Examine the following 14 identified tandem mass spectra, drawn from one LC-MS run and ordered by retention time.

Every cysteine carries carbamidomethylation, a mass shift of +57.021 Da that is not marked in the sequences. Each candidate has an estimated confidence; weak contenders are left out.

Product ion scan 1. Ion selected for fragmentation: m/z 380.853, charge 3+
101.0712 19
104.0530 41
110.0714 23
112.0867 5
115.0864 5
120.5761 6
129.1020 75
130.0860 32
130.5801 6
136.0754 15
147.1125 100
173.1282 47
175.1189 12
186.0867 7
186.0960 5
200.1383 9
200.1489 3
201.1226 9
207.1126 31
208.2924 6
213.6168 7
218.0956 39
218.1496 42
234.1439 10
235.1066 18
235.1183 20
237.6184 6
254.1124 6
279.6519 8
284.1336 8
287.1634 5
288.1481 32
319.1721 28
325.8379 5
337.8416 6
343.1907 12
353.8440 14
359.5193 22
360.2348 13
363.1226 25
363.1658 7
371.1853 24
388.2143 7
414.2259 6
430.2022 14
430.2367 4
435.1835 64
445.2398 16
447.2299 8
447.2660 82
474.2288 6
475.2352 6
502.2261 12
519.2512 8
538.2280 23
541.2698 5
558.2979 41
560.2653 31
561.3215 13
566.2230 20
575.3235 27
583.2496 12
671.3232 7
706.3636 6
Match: RMM(ox)MQSGRK
Probability: 95%
Other candidates: RM(ox)MMQSGRK, 5%
These differ only in where the modification sits.
Annotation (best match):
* 147.1125 = y1
* 447.2660 = y4
* 129.1020 = y1-H2O
* 435.1835 = b3
* 104.0530 = Imm-M
* 558.2979 = y5-NH3
* 218.0956 = b3 2+
* 130.0860 = y1-NH3
* 288.1481 = b2
* 575.3235 = y5
* 371.1853 = b3-CH4SO
* 538.2280 = a4
* 359.5193 = precursor-CH4SO 3+
* 566.2230 = b4
* 101.0712 = Imm-Q
* 360.2348 = y3
* 502.2261 = b4-CH4SO
* 279.6519 = y5-NH3 2+
* 706.3636 = y6
* 112.0867 = Imm-R-NH3
* 430.2367 = y4-NH3

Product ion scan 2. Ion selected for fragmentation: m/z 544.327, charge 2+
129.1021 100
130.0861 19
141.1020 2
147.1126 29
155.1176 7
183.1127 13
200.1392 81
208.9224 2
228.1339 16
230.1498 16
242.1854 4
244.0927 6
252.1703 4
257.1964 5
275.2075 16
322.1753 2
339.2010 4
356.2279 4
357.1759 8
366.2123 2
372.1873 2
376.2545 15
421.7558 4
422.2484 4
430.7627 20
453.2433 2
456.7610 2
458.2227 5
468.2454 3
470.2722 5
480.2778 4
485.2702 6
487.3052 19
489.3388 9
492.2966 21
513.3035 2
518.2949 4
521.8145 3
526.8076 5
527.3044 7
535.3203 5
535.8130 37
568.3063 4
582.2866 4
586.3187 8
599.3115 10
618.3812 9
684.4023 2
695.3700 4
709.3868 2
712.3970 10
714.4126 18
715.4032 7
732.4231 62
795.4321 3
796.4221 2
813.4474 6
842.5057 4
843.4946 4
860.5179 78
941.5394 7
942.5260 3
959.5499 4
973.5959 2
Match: NLKNEITKK
Probability: 99%
Other candidates: none close
Annotation:
* 129.1021 = y1-H2O
* 200.1392 = a2
* 860.5179 = y7
* 732.4231 = y6
* 535.8130 = precursor-NH3 2+
* 147.1126 = y1
* 430.7627 = y7 2+
* 130.0861 = y1-NH3
* 487.3052 = y8 2+
* 714.4126 = y6-H2O
* 275.2075 = y2
* 230.1498 = internal TK
* 228.1339 = b2
* 376.2545 = y3
* 599.3115 = b5
* 712.3970 = b6
* 618.3812 = y5
* 489.3388 = y4
* 357.1759 = internal NEI
* 715.4032 = y6-NH3
* 941.5394 = b8
* 485.2702 = internal LKNE
* 813.4474 = b7
* 244.0927 = internal NE
* 470.2722 = b4
* 535.3203 = precursor-H2O 2+
* 458.2227 = internal NEIT
* 257.1964 = y2-H2O
* 242.1854 = internal LK
* 422.2484 = y7-NH3 2+
* 842.5057 = y7-H2O
* 421.7558 = y7-H2O 2+
* 582.2866 = b5-NH3
* 339.2010 = b3-NH3
* 695.3700 = b6-NH3
* 843.4946 = y7-NH3
* 356.2279 = b3
* 795.4321 = b7-H2O
* 796.4221 = b7-NH3
* 973.5959 = y8
* 684.4023 = a6
* 453.2433 = b4-NH3
* 372.1873 = internal KNE

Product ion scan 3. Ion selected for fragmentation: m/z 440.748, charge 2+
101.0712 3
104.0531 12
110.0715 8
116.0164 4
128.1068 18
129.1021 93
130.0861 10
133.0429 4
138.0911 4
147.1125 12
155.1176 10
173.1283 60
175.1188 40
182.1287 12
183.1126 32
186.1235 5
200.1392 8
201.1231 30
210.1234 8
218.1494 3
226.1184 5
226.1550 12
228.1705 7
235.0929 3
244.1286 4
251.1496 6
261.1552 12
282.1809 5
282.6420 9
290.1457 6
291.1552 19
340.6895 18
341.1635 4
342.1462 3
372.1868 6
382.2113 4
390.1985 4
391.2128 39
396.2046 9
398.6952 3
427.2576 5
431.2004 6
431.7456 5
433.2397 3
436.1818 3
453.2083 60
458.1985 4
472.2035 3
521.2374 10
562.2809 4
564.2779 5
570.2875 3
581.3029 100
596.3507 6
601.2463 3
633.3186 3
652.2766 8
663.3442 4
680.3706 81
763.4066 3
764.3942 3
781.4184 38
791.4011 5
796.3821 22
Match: VTVKYDR
Probability: 99%
Other candidates: none close
Annotation:
* 581.3029 = y4
* 680.3706 = y5
* 453.2083 = y3
* 173.1283 = a2
* 175.1188 = y1
* 391.2128 = y6 2+
* 781.4184 = y6
* 183.1126 = b2-H2O
* 201.1231 = b2
* 291.1552 = y4 2+
* 340.6895 = y5 2+
* 282.6420 = y4-NH3 2+
* 228.1705 = internal VK
* 290.1457 = y2
* 282.1809 = b3-H2O
* 564.2779 = y4-NH3
* 431.7456 = precursor-H2O 2+
* 382.2113 = y6-H2O 2+
* 663.3442 = y5-NH3
* 763.4066 = y6-H2O
* 436.1818 = y3-NH3
* 764.3942 = y6-NH3

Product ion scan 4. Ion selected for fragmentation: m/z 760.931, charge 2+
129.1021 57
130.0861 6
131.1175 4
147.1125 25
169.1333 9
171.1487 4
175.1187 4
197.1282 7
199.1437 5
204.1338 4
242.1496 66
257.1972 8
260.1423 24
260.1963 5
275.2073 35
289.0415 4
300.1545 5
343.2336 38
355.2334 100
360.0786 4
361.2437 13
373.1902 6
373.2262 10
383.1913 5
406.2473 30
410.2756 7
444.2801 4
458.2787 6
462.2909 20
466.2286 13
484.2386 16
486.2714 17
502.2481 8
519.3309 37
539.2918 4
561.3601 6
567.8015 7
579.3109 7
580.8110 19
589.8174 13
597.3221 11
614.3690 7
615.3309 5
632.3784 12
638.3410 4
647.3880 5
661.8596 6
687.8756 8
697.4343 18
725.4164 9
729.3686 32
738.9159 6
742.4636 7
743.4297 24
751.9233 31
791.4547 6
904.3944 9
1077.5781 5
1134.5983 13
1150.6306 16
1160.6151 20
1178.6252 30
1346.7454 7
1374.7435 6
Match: VVLHRGEAGTGTPVK
Probability: 90%
Other candidates: none close
Annotation:
* 129.1021 = y1-H2O
* 343.2336 = y3
* 751.9233 = precursor-H2O 2+
* 1178.6252 = b12
* 147.1125 = y1
* 1160.6151 = b12-H2O
* 580.8110 = b12-H2O 2+
* 1150.6306 = a12
* 589.8174 = b12 2+
* 687.8756 = b14 2+
* 1346.7454 = a14
* 130.0861 = y1-NH3
* 661.8596 = y13 2+
* 791.4547 = b7
* 1374.7435 = b14
* 1077.5781 = b11
* 199.1437 = b2
* 638.3410 = b13 2+
* 444.2801 = y4
* 171.1487 = a2
* 539.2918 = b11 2+

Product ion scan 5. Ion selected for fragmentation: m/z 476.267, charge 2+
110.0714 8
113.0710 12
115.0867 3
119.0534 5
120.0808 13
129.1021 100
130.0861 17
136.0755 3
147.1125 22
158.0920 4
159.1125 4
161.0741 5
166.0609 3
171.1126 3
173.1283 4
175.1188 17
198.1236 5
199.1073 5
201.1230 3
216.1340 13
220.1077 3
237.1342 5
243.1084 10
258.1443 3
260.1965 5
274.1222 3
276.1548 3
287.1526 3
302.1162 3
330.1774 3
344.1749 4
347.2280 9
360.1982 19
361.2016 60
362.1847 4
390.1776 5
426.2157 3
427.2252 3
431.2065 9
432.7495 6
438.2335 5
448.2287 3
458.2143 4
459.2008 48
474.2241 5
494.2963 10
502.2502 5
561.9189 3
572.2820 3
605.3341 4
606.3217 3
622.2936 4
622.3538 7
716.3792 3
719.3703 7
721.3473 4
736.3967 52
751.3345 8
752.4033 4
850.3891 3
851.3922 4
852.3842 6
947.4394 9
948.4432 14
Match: SKNQFSLK
Probability: 99%
Other candidates: none close
Annotation:
* 129.1021 = y1-H2O
* 736.3967 = y6
* 147.1125 = y1
* 130.0861 = y1-NH3
* 216.1340 = b2
* 120.0808 = Imm-F
* 494.2963 = y4
* 347.2280 = y3
* 622.3538 = y5
* 719.3703 = y6-NH3
* 432.7495 = y7 2+
* 199.1073 = b2-NH3
* 390.1776 = internal NQF
* 260.1965 = y2
* 198.1236 = b2-H2O
* 605.3341 = y5-NH3
* 330.1774 = b3

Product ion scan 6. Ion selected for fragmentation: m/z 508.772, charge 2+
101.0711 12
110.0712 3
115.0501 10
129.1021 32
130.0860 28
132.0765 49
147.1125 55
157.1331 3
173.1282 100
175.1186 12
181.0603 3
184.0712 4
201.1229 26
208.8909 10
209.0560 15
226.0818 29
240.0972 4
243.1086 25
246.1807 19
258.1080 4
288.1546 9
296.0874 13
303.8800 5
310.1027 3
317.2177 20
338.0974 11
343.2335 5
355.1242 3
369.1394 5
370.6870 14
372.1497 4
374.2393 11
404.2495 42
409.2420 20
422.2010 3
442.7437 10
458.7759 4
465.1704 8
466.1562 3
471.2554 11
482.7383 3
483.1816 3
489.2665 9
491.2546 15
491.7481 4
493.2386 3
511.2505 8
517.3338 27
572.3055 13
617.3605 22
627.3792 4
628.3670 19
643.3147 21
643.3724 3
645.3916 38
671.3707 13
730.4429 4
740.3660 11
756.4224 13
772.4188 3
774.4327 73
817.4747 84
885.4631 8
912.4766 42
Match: NQEQLSAVK
Probability: 99%
Other candidates: none close
Annotation:
* 774.4327 = y7
* 147.1125 = y1
* 404.2495 = y4
* 645.3916 = y6
* 129.1021 = y1-H2O
* 226.0818 = b2-NH3
* 130.0860 = y1-NH3
* 517.3338 = y5
* 243.1086 = b2
* 317.2177 = y3
* 628.3670 = y6-NH3
* 246.1807 = y2
* 756.4224 = y7-H2O
* 101.0711 = Imm-Q
* 442.7437 = y8-H2O 2+
* 885.4631 = y8-NH3
* 372.1497 = b3
* 627.3792 = y6-H2O
* 483.1816 = b4-NH3
* 355.1242 = b3-NH3
Likely interfering peptide: TVSLKDGAVK, charge 2, m/z 509.30; its peaks: b2 201.1229, b3 288.1546, y4 374.2393, y5 489.2665, y6 617.3605, y7 730.4429, b8 772.4188, y8 817.4747

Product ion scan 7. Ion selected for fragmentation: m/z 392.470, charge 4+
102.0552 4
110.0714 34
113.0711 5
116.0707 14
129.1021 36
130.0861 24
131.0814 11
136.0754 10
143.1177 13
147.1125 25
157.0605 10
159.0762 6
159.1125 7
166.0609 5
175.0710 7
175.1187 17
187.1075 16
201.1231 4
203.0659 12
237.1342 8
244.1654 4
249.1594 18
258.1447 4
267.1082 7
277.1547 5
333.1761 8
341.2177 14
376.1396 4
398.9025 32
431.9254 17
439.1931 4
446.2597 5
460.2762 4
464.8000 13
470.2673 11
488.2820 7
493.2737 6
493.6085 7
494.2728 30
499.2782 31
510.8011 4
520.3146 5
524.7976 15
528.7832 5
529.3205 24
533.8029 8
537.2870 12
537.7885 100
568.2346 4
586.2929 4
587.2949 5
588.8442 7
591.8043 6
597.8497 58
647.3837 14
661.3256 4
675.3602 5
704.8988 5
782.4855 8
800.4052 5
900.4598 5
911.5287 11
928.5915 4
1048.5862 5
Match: ASDVHEVRKVLGEK
Probability: 99%
Other candidates: none close
Annotation:
* 597.8497 = y10 2+
* 129.1021 = y1-H2O
* 110.0714 = Imm-H
* 398.9025 = y10 3+
* 499.2782 = y13 3+
* 147.1125 = y1
* 130.0861 = y1-NH3
* 529.3205 = y9 2+
* 431.9254 = y11 3+
* 647.3837 = y11 2+
* 464.8000 = y8 2+
* 203.0659 = internal SD
* 131.0814 = a2
* 470.2673 = y12 3+
* 333.1761 = y3
* 237.1342 = internal VH
* 175.0710 = internal SD-CO
* 588.8442 = y10-H2O 2+
* 267.1082 = internal HE
* 159.0762 = b2
* 446.2597 = y4
* 704.8988 = y12 2+
* 520.3146 = y9-H2O 2+
* 439.1931 = internal SDVH
* 102.0552 = Imm-E
* 258.1447 = y2-H2O
* 928.5915 = y8

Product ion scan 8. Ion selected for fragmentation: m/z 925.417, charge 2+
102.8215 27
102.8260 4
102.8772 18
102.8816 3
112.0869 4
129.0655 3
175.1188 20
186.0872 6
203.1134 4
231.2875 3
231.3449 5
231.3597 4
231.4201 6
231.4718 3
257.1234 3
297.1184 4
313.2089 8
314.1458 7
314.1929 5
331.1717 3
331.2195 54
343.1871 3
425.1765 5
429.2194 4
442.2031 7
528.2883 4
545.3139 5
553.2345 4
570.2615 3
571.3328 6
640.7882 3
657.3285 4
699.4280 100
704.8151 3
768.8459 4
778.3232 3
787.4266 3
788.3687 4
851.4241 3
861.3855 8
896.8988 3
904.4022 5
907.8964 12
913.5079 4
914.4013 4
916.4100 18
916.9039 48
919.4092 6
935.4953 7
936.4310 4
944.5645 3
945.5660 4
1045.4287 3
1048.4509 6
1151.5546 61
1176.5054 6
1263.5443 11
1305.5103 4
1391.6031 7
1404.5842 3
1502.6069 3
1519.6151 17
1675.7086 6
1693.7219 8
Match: GAGQQQSQEMMEVDRR
Probability: 99%
Other candidates: none close
Annotation:
* 331.2195 = y2
* 916.9039 = precursor-NH3 2+
* 175.1188 = y1
* 916.4100 = precursor-H2O 2+
* 1519.6151 = b14
* 1263.5443 = y10-NH3
* 861.3855 = y14 2+
* 313.2089 = y2-H2O
* 314.1458 = b4
* 1391.6031 = y11-NH3
* 442.2031 = b5
* 919.4092 = y7-NH3
* 1176.5054 = y9-NH3
* 1675.7086 = b15
* 1048.4509 = y8-NH3
* 186.0872 = b3
* 425.1765 = b5-NH3
* 314.1929 = y2-NH3
* 545.3139 = y4
* 429.2194 = y3-NH3
* 936.4310 = y7
* 768.8459 = y12 2+
* 914.4013 = b9
* 112.0869 = Imm-R-NH3
* 297.1184 = b4-NH3
* 788.3687 = y6-NH3
* 657.3285 = y5-NH3
* 528.2883 = y4-NH3
* 1305.5103 = b12
* 553.2345 = b6-NH3
* 704.8151 = y11 2+
* 257.1234 = internal QQ
* 570.2615 = b6
* 640.7882 = y10 2+
* 1404.5842 = b13
* 129.0655 = b2
* 1045.4287 = b10
* 896.8988 = y15 2+

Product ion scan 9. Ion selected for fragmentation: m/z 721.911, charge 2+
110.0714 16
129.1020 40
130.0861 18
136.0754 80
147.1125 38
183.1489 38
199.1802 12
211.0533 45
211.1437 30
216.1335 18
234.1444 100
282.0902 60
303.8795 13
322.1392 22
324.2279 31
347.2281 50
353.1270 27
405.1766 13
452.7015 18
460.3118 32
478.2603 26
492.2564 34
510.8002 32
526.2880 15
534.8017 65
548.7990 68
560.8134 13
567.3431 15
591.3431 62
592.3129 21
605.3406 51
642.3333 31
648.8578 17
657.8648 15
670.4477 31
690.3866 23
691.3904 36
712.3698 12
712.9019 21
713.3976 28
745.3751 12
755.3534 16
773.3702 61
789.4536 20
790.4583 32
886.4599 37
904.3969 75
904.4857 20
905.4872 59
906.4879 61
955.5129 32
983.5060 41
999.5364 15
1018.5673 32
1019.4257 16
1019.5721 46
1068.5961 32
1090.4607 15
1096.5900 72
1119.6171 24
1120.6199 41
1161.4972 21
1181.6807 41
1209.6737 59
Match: GGRENKMPILISK
Probability: 99%
Other candidates: none close
Annotation:
* 234.1444 = y2
* 1096.5900 = b10
* 548.7990 = b10 2+
* 773.3702 = b7
* 1209.6737 = b11
* 605.3406 = b11 2+
* 347.2281 = y3
* 983.5060 = b9
* 1181.6807 = a11
* 129.1020 = y1-H2O
* 147.1125 = y1
* 492.2564 = b9 2+
* 460.3118 = y4
* 1068.5961 = a10
* 955.5129 = a9
* 642.3333 = b6
* 324.2279 = internal PIL
* 670.4477 = y6
* 713.3976 = precursor-NH3 2+
* 712.9019 = precursor-H2O 2+
* 130.0861 = y1-NH3
* 216.1335 = y2-H2O
* 648.8578 = b12 2+
* 755.3534 = b7-H2O
* 745.3751 = a7
Likely interfering peptide: TGYTLDVTTGQRK, charge 2, m/z 720.38; its peaks: b3 322.1392, y6 690.3866, y7 789.4536, y8 904.4857

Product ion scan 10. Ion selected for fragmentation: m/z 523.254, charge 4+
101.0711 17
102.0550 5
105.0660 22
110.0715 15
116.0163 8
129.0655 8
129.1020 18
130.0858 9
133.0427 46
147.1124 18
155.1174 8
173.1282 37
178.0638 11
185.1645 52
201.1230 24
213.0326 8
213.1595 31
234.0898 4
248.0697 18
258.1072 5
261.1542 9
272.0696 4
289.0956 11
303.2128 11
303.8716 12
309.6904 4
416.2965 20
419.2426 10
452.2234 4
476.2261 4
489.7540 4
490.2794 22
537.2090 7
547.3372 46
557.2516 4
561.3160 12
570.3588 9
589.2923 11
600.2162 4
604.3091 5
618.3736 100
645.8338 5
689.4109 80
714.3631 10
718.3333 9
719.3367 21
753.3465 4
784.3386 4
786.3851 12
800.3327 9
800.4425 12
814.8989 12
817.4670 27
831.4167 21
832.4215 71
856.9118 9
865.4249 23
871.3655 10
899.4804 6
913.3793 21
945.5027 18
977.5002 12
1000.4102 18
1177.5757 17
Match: LSCTSNHLAECQAAMLRK
Probability: 99%
Other candidates: none close
Annotation:
* 618.3736 = y5
* 689.4109 = y6
* 547.3372 = y4
* 133.0427 = Imm-C(cam)
* 173.1282 = a2
* 817.4670 = y7
* 201.1230 = b2
* 865.4249 = y15 2+
* 416.2965 = y3
* 147.1124 = y1
* 129.1020 = y1-H2O
* 248.0697 = internal SC
* 1177.5757 = y10
* 101.0711 = Imm-Q
* 110.0715 = Imm-H
* 800.4425 = y7-NH3
* 977.5002 = y8
* 814.8989 = y14 2+
* 589.2923 = y10 2+
* 303.2128 = y2
* 289.0956 = internal CQ
* 714.3631 = y12 2+
* 856.9118 = y15-NH3 2+
* 130.0858 = y1-NH3
* 800.3327 = b7
* 645.8338 = y11 2+
* 102.0550 = Imm-E
* 557.2516 = b10 2+
* 309.6904 = y5 2+
* 452.2234 = internal SNHL

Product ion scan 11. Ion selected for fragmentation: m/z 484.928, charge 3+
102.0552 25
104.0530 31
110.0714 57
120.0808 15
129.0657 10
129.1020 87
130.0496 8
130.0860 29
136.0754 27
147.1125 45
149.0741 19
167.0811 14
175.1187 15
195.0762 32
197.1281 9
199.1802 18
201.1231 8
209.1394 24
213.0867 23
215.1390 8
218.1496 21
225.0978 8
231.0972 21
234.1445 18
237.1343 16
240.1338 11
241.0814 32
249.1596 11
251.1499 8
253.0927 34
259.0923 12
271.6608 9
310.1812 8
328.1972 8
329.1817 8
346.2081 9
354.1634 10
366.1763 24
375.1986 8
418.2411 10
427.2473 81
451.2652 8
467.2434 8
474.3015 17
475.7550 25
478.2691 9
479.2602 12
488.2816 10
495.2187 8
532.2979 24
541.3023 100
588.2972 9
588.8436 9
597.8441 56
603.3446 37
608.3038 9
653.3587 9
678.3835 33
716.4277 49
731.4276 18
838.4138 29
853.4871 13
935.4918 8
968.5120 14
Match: EELLDHLEKQAK
Probability: 99%
Other candidates: none close
Annotation:
* 541.3023 = y9 2+
* 129.1020 = y1-H2O
* 427.2473 = y7 2+
* 110.0714 = Imm-H
* 597.8441 = y10 2+
* 716.4277 = y6
* 147.1125 = y1
* 603.3446 = y5
* 253.0927 = internal DH
* 241.0814 = b2-H2O
* 130.0860 = y1-NH3
* 475.7550 = y8-H2O 2+
* 102.0552 = a1
* 532.2979 = y9-H2O 2+
* 366.1763 = internal LDH
* 218.1496 = y2
* 231.0972 = a2
* 474.3015 = y4
* 968.5120 = y8
* 853.4871 = y7
* 259.0923 = b2
* 479.2602 = internal LLDH
* 354.1634 = b3-H2O
* 418.2411 = y7-H2O 2+
* 346.2081 = y3
* 653.3587 = y11-H2O 2+
* 588.8436 = y10-H2O 2+
* 225.0978 = internal DH-CO
* 495.2187 = internal DHLE
* 201.1231 = y2-NH3
* 329.1817 = y3-NH3
* 328.1972 = y3-H2O
* 251.1499 = internal HL

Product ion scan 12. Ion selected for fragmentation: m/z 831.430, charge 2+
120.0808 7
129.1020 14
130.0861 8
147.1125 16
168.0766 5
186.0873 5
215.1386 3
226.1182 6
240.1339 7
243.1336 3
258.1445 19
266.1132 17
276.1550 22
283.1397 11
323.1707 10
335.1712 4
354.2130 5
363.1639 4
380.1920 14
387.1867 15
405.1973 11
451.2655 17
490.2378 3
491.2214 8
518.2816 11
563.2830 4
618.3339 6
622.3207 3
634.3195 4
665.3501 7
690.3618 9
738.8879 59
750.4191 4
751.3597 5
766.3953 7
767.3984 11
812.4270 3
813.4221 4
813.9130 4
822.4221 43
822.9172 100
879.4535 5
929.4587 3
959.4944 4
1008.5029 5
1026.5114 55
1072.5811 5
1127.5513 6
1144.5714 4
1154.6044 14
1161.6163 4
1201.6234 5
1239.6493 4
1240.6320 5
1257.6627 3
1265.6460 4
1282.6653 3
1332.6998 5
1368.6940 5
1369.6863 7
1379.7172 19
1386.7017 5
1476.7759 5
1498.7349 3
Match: QGPPQKPYTFLEEK
Probability: 99%
Other candidates: none close
Annotation:
* 822.9172 = precursor-NH3 2+
* 738.8879 = y12 2+
* 1026.5114 = y8
* 822.4221 = precursor-H2O 2+
* 276.1550 = y2
* 258.1445 = y2-H2O
* 1379.7172 = y11
* 451.2655 = internal PPQK
* 266.1132 = b3-NH3
* 147.1125 = y1
* 387.1867 = y3-H2O
* 129.1020 = y1-H2O
* 1154.6044 = y9
* 380.1920 = b4
* 283.1397 = b3
* 767.3984 = y13 2+
* 518.2816 = y4
* 405.1973 = y3
* 323.1707 = internal PPQ
* 690.3618 = y11 2+
* 491.2214 = b5-NH3
* 130.0861 = y1-NH3
* 120.0808 = Imm-F
* 766.3953 = y6
* 1369.6863 = b12-NH3
* 665.3501 = y5
* 1127.5513 = b10-NH3
* 226.1182 = internal PQ
* 618.3339 = b6-H2O
* 186.0873 = b2
* 168.0766 = b2-H2O
* 1240.6320 = b11-NH3
* 354.2130 = internal PQK
* 1368.6940 = b12-H2O
* 1008.5029 = y8-H2O
* 1386.7017 = b12
* 751.3597 = internal PYTFLE
* 1476.7759 = y12
* 1144.5714 = b10
* 1239.6493 = b11-H2O
* 363.1639 = b4-NH3
* 1265.6460 = y10-NH3
* 243.1336 = internal LE
* 490.2378 = b5-H2O
* 1257.6627 = b11
* 1282.6653 = y10
* 215.1386 = internal LE-CO
* 622.3207 = internal PYTFL
* 929.4587 = y7

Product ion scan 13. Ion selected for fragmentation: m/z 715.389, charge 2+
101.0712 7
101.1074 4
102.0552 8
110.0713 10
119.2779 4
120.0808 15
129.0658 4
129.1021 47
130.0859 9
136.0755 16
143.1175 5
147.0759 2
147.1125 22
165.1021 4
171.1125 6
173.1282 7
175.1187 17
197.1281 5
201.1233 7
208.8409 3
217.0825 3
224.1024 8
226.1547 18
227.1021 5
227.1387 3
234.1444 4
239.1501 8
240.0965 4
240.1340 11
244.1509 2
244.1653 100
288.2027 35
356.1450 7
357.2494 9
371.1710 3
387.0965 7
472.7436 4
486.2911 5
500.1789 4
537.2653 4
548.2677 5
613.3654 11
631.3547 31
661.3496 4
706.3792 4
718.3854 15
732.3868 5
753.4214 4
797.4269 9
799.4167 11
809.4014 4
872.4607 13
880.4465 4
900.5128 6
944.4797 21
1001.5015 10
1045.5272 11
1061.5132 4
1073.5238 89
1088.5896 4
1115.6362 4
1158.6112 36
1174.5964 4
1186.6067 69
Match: VRIFDSPEELPK
Probability: 99%
Other candidates: none close
Annotation:
* 244.1653 = y2
* 1073.5238 = b9
* 1186.6067 = b10
* 129.1021 = y1-H2O
* 1158.6112 = a10
* 631.3547 = b5
* 147.1125 = y1
* 944.4797 = b8
* 226.1547 = y2-H2O
* 120.0808 = Imm-F
* 718.3854 = b6
* 799.4167 = y7
* 1045.5272 = a9
* 130.0859 = y1-NH3
* 357.2494 = y3
* 797.4269 = b7-H2O
* 239.1501 = b2-NH3
* 102.0552 = Imm-E
* 356.1450 = internal PEE
* 227.1021 = internal PE
* 486.2911 = y4
* 706.3792 = precursor-H2O 2+
* 537.2653 = b9 2+
* 1174.5964 = y10
* 472.7436 = b8 2+
* 1061.5132 = y9
* 101.1074 = Imm-K
* 227.1387 = y2-NH3

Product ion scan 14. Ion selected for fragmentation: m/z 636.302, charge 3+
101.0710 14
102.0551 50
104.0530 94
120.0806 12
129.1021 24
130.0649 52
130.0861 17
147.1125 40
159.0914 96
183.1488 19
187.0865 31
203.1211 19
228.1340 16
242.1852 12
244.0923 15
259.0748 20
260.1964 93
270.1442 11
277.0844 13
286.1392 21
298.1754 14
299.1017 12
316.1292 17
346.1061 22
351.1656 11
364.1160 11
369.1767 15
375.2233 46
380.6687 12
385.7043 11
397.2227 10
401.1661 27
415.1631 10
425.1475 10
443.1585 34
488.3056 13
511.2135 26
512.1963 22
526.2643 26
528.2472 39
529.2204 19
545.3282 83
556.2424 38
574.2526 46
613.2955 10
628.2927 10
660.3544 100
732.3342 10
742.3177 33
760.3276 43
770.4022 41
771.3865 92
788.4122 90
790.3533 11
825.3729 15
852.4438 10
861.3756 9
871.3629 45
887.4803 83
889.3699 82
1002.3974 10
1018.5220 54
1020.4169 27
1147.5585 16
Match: EM(ox)SPLWEMVQDGIDLK
Probability: 99%
Other candidates: none close
Annotation:
* 660.3544 = y6
* 159.0914 = Imm-W
* 104.0530 = Imm-M
* 260.1964 = y2
* 771.3865 = y7-NH3
* 788.4122 = y7
* 887.4803 = y8
* 545.3282 = y5
* 889.3699 = b7
* 1018.5220 = y9
* 102.0551 = a1
* 375.2233 = y3
* 574.2526 = b5
* 871.3629 = b7-H2O
* 760.3276 = b6
* 770.4022 = y7-H2O
* 147.1125 = y1
* 556.2424 = b5-H2O
* 443.1585 = b4-H2O
* 742.3177 = b6-H2O
* 1020.4169 = b8
* 401.1661 = internal DGID
* 526.2643 = internal PLWE
* 129.1021 = y1-H2O
* 346.1061 = b3-H2O
* 286.1392 = internal DGI
* 259.0748 = b2-H2O
* 316.1292 = internal WE
* 130.0861 = y1-NH3
* 228.1340 = internal VQ
* 1147.5585 = y10
* 244.0923 = internal QD
* 825.3729 = b7-CH4SO
* 101.0710 = Imm-Q
* 298.1754 = internal SPL
* 277.0844 = b2
* 488.3056 = y4
* 242.1852 = y2-H2O
* 385.7043 = y7-H2O 2+
* 364.1160 = b3
* 1002.3974 = b8-H2O
* 397.2227 = internal PLW
* 732.3342 = a6
* 861.3756 = a7

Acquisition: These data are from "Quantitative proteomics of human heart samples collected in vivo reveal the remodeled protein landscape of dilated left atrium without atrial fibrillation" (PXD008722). Sampled organism(s): Homo sapiens. Deep label-free proteomics of cardiac biopsies taken during mitral valve surgery from patients with mitral valve regurgitation and dilated left atrium but no atrial fibrillation, comparing right atrium, left atrium and left ventricle. These runs cover only right atrial biopsies from three individuals, each pre-fractionated into 12 high-pH fractions. Experimental condition: material: right atrium biopsy; clinical group: mitral valve regurgitation; fraction: 11. The peptides result from digestion with trypsin. Fragmentation by HCD; spectra measured on Q Exactive.